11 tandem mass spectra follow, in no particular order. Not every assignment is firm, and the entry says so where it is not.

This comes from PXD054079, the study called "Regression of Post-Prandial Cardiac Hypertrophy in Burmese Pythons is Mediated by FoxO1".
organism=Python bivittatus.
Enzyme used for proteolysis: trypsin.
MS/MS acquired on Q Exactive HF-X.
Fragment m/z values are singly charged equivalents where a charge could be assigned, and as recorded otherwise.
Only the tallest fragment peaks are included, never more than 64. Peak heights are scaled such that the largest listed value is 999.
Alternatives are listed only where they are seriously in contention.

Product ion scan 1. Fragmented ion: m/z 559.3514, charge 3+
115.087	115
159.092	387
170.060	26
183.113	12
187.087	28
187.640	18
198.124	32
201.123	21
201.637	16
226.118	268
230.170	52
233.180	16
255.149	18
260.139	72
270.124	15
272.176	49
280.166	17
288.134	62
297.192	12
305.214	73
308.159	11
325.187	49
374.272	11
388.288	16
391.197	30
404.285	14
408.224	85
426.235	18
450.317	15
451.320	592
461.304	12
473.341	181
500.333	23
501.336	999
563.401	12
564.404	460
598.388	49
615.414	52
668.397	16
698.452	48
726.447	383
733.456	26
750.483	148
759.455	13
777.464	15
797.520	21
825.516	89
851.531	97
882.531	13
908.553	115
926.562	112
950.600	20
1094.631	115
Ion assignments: 451.32 [y1 +K(+304.21)]; 564.40 [y2 +I]; 750.48 [y3 +W]; 851.53 [y4 +T]; 950.60 [y5 +V]; 501.34 [b2 +(+304.21)-PV]; 598.39 [b3 +P]; 726.45 [b4 +Q]; 825.52 [b5 +V]; 926.56 [b6 +T]; 733.46 [y3-NH3]; 908.55 [b6-H2O]; 1094.63 [b7-H2O]; 374.27 [a1]; 473.34 [a2]; 698.45 [a4]; 797.52 [a5]; 183.11 [VT-H2O internal]; 198.12 [PQ-CO internal]; 201.12 [VT internal]; 226.12 [PQ internal]; 260.14 [TW-CO internal]; 270.12 [TW-H2O internal]; 288.13 [TW internal]; 325.19 [VPQ internal]; 426.24 [PQVT internal]; 159.09 [W immonium]; 305.21 [cleaved tag]
Interpretation: (+304.21)-PVPQVTWIK(+304.21)
Posterior probability: 0.99
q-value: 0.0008; Protein match: Titin (TTN, A0A9F5I8Y1); Protein's organism: Python bivittatus

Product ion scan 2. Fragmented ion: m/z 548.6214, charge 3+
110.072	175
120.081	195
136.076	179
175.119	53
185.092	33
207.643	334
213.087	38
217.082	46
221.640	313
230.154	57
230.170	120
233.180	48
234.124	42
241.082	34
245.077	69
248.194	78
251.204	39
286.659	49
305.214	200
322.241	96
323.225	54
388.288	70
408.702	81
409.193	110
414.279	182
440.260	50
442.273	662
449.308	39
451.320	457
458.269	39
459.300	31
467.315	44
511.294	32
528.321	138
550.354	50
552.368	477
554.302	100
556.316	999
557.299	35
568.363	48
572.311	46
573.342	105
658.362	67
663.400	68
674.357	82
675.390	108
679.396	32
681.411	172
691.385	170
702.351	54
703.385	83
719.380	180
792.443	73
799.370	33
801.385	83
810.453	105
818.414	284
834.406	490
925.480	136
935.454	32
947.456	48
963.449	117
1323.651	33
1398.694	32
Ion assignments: 451.32 [y1 +K(+304.21)]; 552.37 [y2 +T]; 681.41 [y3 +E]; 810.45 [y4 +E]; 925.48 [y5 +D]; 458.27 [b1 +(+304.21)-H(+15.99)]; 572.31 [b2 +N]; 286.66 [b2^2]; 719.38 [b3 +F]; 834.41 [b4 +D]; 963.45 [b5 +E]; 663.40 [y3-H2O]; 792.44 [y4-H2O]; 554.30 [b2-H2O]; 702.35 [b3-NH3]; 408.70 [b4-H2O^2]; 409.19 [b4-NH3^2]; 691.39 [a3]; 935.45 [a5]; 110.07 [H immonium]; 120.08 [F immonium]; 305.21 [cleaved tag]
Interpretation: (+304.21)-H(+15.99)NFDEETK(+304.21)
Posterior probability: 0.65

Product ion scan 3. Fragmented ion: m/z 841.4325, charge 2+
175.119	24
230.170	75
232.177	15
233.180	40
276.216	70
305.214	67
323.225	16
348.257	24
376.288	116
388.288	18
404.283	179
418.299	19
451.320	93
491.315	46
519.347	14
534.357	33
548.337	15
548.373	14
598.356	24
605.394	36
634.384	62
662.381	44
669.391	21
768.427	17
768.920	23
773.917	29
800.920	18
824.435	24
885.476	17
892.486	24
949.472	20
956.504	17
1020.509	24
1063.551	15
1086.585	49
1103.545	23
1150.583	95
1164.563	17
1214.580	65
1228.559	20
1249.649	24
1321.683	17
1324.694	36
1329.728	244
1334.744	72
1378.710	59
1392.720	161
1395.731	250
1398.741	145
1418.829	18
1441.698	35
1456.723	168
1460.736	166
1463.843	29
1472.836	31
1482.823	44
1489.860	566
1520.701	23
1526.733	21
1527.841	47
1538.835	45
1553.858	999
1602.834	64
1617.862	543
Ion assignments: 451.32 [y1 +K(+304.21)]; 598.36 [y2 +M(+15.99)]; 669.39 [y3 +A]; 404.28 [b1 +(+304.21)-V]; 491.32 [b2 +S]; 548.34 [b3 +G]; 662.38 [b4 +N]; 534.36 [y2-CH4SO]; 605.39 [y3-CH4SO]; 1214.58 [y9-CH4SO]; 376.29 [a1]; 634.38 [a4]; 305.21 [cleaved tag]
Interpretation: (+304.21)-VSGNM(+31.99)GMAM(+15.99)K(+304.21)
Posterior probability: 0.25
Alternative assignments: (+304.21)-VSGNMGM(+31.99)AM(+15.99)K(+304.21) (prob. 0.15)
The site of the modification is ambiguous.

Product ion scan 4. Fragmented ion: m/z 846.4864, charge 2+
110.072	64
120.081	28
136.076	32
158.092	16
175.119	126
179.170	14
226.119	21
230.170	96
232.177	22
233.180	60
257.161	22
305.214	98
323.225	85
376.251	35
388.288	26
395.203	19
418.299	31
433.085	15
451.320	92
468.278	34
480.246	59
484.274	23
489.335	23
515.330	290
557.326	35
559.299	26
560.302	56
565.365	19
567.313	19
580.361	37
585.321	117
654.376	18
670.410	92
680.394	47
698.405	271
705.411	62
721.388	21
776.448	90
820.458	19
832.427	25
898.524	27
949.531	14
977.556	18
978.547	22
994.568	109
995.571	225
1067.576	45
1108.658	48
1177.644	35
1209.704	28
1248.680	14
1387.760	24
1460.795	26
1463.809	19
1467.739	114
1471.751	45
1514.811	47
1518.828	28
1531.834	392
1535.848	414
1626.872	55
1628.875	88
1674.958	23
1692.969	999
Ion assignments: no assignments
Interpretation: unidentified

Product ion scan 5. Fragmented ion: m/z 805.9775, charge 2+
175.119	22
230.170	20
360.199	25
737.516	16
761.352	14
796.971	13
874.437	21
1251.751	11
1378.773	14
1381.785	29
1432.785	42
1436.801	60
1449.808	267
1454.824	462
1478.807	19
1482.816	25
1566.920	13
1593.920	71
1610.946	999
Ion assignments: 175.12 [y1 +R]; 360.20 [y3 +AN]; 761.35 [y7]; 874.44 [y8 +L]; 737.52 [b1 +(+304.21)-K(+304.21)]; 1251.75 [b6]; 796.97 [p-H2O^2]; 1610.95 [p]
Interpretation: (+304.21)-K(+304.21)LGTNEANR
Posterior probability: 0.85
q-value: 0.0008; Protein match: PDZ and LIM domain protein 5-like (LOC103062788, A0A9F2WB60); Protein's organism: Python bivittatus

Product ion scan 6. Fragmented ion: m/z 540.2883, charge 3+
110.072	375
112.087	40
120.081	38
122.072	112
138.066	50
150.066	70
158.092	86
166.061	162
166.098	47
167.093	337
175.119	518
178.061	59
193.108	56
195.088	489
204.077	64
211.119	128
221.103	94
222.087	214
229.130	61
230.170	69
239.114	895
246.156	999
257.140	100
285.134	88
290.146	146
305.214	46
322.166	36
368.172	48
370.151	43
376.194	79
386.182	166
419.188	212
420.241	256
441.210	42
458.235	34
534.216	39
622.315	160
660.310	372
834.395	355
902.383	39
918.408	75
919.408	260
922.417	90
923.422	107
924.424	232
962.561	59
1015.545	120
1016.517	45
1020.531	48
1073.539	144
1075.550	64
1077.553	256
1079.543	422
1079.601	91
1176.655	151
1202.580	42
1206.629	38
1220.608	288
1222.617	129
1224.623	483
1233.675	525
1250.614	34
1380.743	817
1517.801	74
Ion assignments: 175.12 [y1 +R]; 290.15 [y2 +D]; 419.19 [y3 +E]; 534.22 [y4 +D]; 1079.60 [y6 +LK(+304.21)]; 1176.66 [y7 +P]; 1233.68 [y8 +G]; 1380.74 [y9 +F]; 1517.80 [y10 +H]; 239.11 [b2 +TH]; 386.18 [b3 +F]; 158.09 [y1-NH3]; 221.10 [b2-H2O]; 368.17 [b3-H2O]; 211.12 [a2]; 110.07 [H immonium]; 112.09 [R-NH3 immonium]; 120.08 [F immonium]; 305.21 [cleaved tag]
Interpretation: THFGPLK(+304.21)DEDR
Posterior probability: 0.99
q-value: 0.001; Protein match: NADH dehydrogenase [ubiquinone] flavoprotein 1, mitochondrial (NDUFV1, A0A9F2WE51); Protein's organism: Python bivittatus

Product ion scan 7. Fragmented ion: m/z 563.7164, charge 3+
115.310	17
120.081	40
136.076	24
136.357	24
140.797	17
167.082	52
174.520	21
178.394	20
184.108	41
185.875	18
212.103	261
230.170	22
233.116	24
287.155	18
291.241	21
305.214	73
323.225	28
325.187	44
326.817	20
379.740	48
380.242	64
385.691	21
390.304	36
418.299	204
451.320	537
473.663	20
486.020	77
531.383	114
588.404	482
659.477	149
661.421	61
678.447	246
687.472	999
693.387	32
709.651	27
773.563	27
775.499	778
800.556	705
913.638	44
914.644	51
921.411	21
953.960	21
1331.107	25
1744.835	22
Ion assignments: 451.32 [y1 +K(+304.21)]; 678.45 [y3 +NL]; 775.50 [y4 +P]; 418.30 [b1 +(+304.21)-L]; 531.38 [b2 +L]; 588.40 [b3 +G]; 687.47 [b4 +V]; 800.56 [b5 +L]; 913.64 [b6 +L]; 661.42 [y3-NH3]; 379.74 [y4-NH3^2]; 390.30 [a1]; 659.48 [a4]; 184.11 [PN-CO internal]; 212.10 [PN internal]; 325.19 [LPN internal]; 305.21 [cleaved tag]; 380.24 [y4-NH3^2 M+1]; 914.64 [b6 M+1]
Interpretation: (+304.21)-LLGVLLPNLK(+304.21) with an M+1 precursor
Posterior probability: 0.99
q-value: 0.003; Protein match: E3 ubiquitin-protein ligase (UBR1, A0A9F2QUE3); Protein's organism: Python bivittatus

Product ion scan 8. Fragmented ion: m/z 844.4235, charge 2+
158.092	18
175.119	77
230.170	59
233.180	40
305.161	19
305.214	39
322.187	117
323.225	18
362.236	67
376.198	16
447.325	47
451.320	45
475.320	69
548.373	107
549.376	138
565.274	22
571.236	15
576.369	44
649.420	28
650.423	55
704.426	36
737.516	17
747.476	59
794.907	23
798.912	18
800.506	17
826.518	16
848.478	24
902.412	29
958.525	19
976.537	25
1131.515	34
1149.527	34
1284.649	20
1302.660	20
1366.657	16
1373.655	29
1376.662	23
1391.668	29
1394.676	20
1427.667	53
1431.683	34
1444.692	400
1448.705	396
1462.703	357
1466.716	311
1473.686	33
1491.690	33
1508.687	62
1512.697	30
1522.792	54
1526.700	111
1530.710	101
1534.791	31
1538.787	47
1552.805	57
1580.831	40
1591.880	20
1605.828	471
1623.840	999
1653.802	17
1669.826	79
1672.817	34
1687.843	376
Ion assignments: 175.12 [y1 +R]; 322.19 [y2 +F]; 565.27 [y4 +NE]; 362.24 [b1 +(+304.21)-G]; 475.32 [b2 +I]; 576.37 [b3 +T]; 704.43 [b4 +Q]; 1366.66 [b9]; 158.09 [y1-NH3]; 305.16 [y2-NH3]; 447.33 [a2]; 548.37 [a3]; 1687.84 [p]; 305.21 [cleaved tag]
Interpretation: (+304.21)-GITQQQM(+31.99)NEFR
Posterior probability: 0.40

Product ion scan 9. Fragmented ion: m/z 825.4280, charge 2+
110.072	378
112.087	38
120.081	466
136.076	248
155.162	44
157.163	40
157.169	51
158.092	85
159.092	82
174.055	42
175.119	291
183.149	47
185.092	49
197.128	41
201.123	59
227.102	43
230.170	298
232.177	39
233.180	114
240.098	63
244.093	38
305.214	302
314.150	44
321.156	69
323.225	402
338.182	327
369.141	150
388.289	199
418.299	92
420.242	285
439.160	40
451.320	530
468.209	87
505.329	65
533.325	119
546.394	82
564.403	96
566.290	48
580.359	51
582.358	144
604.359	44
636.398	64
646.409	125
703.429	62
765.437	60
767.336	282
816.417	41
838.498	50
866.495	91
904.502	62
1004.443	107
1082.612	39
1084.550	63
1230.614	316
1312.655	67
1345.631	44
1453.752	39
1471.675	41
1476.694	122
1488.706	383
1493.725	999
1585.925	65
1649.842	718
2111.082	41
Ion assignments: 175.12 [y1 +R]; 338.18 [y2 +Y]; 566.29 [y4 +VE]; 1004.44 [y7 +GYW(+31.99)]; 1230.61 [y9 +II]; 420.24 [b1 +(+304.21)-D]; 533.33 [b2 +I]; 646.41 [b3 +I]; 703.43 [b4 +G]; 866.50 [b5 +Y]; 1084.55 [b6 +W(+31.99)]; 158.09 [y1-NH3]; 321.16 [y2-NH3]; 767.34 [y5-NH3]; 505.33 [a2]; 838.50 [a5]; 816.42 [p-H2O^2]; 1649.84 [p]; 439.16 [GYW(+31.99) internal]; 112.09 [R-NH3 immonium]; 136.08 [Y immonium]; 159.09 [W immonium]; 305.21 [cleaved tag]
Interpretation: (+304.21)-DIIGYW(+31.99)VEYR
Posterior probability: 0.90
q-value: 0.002; Protein match: Titin (TTN, A0A9F5I8Y1); Protein's organism: Python bivittatus

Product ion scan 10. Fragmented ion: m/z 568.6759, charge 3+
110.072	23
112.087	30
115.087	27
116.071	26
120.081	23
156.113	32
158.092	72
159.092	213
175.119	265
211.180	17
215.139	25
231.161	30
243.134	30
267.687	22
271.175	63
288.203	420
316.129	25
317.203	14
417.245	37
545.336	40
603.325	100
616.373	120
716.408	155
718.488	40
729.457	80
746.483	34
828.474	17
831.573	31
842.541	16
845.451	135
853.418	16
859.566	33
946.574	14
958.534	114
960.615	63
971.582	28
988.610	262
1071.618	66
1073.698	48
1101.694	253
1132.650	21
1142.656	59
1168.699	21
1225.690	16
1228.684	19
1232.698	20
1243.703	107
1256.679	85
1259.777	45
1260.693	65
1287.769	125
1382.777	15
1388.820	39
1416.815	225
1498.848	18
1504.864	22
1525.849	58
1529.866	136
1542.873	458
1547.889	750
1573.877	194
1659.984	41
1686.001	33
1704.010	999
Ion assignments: 175.12 [y1 +R]; 288.20 [y2 +L]; 417.25 [y3 +E]; 603.33 [y4 +W]; 716.41 [y5 +L]; 845.45 [y6 +E]; 958.53 [y7 +L]; 1071.62 [y8 +L]; 1142.66 [y9 +A]; 1243.70 [y10 +T]; 231.16 [b1^2 +(+304.21)-R]; 317.20 [b3^2 +TA]; 746.48 [b4 +L]; 859.57 [b5 +L]; 988.61 [b6 +E]; 1101.69 [b7 +L]; 1287.77 [b8 +W]; 1416.82 [b9 +E]; 158.09 [y1-NH3]; 271.18 [y2-NH3]; 1225.69 [y10-H2O]; 545.34 [b2-NH3]; 616.37 [b3-NH3]; 729.46 [b4-NH3]; 842.54 [b5-NH3]; 971.58 [b6-NH3]; 718.49 [a4]; 831.57 [a5]; 960.62 [a6]; 1073.70 [a7]; 1259.78 [a8]; 1388.82 [a9]; 1704.01 [p]; 215.14 [LE-CO internal]; 243.13 [LE internal]; 316.13 [WE internal]; 112.09 [R-NH3 immonium]; 159.09 [W immonium]
Interpretation: (+304.21)-RTALLELWELR
Posterior probability: 0.99
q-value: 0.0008; Protein match: Spectrin alpha chain, non-erythrocytic 1 (SPTAN1, A0A9F2WB58); Protein's organism: Python bivittatus

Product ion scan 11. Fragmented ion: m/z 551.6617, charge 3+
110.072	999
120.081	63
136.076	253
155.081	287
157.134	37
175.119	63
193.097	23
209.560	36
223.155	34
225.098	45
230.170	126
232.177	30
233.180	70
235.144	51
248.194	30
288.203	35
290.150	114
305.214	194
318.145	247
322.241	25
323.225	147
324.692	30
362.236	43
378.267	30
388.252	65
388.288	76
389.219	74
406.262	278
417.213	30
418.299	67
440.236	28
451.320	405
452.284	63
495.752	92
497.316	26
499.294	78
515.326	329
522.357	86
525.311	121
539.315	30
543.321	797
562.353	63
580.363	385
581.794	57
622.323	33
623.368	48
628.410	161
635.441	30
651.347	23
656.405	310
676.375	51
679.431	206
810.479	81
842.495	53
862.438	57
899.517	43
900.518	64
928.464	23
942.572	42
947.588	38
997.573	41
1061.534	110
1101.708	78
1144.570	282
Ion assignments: 451.32 [y1 +K(+304.21)]; 580.36 [y2 +E]; 679.43 [y3 +V]; 842.50 [y4 +Y]; 899.52 [y5 +G]; 406.26 [b1 +(+304.21)-T]; 543.32 [b2 +H]; 656.41 [b3 +L]; 810.48 [b5 +PG]; 562.35 [y2-H2O]; 525.31 [b2-H2O]; 378.27 [a1]; 515.33 [a2]; 628.41 [a3]; 155.08 [PG internal]; 318.15 [PGY internal]; 417.21 [PGYV internal]; 110.07 [H immonium]; 136.08 [Y immonium]; 305.21 [cleaved tag]; 900.52 [y5 M+1]
Interpretation: (+304.21)-THLPGYVEK(+304.21) with an M+1 precursor
Posterior probability: 0.99
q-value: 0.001; Protein match: Peroxiredoxin-5 (PRDX5, A0A9F2R2Y3); Protein's organism: Python bivittatus